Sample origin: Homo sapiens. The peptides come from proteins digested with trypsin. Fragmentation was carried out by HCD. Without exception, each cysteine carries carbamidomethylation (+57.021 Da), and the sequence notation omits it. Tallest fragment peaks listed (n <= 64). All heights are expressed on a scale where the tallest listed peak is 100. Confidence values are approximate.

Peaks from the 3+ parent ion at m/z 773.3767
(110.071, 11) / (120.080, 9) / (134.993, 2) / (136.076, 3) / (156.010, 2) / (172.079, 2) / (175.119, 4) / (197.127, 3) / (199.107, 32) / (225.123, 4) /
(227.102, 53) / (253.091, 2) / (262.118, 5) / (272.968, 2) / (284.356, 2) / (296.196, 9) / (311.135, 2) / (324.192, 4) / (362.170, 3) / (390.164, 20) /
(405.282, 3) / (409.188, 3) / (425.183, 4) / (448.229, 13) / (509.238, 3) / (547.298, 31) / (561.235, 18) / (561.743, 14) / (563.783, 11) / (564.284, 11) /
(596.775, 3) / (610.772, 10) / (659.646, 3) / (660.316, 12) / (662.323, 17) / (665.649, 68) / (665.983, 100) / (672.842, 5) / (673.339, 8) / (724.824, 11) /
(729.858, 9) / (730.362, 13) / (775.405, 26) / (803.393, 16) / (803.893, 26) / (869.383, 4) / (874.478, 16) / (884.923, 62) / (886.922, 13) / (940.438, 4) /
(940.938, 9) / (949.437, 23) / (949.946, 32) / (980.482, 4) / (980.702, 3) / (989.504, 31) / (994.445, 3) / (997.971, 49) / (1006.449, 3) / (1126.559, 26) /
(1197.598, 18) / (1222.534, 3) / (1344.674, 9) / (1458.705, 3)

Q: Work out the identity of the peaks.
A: 175.119 y1, 448.229 y3, 547.298 y4, 662.323 y5, 775.405 y6, 874.478 y7, 989.504 y8, 1126.559 y9, 563.783 y9++, 1197.598 y10, 1344.674 y11, 672.842 y11++, 1458.705 y12, 729.858 y12++, 803.393 y13++, 884.923 y14++, 949.437 y15++, 997.971 y16++, 665.649 y16+++, 225.123 b2, 324.192 b3, 940.438 y15-H2O++, 940.938 y15-NH3++, 197.127 a2, 296.196 a3, 199.107 int(PE-CO), 227.102 int(PE), 253.091 int(HD), 262.118 int(FN), 311.135 int(YF), 390.164 int(PEY), 409.188 int(FNF), 425.183 int(YFN), 110.071 immonium H, 120.080 immonium F, 136.076 immonium Y, 564.284 y9++ 13C, 665.983 y16+++ 13C, 730.362 y12++ 13C, 803.893 y13++ 13C, 949.946 y15++ 13C

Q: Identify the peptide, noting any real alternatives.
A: (pyro)-QLVPEYFNFAHDVLDVWSR, secure, 99%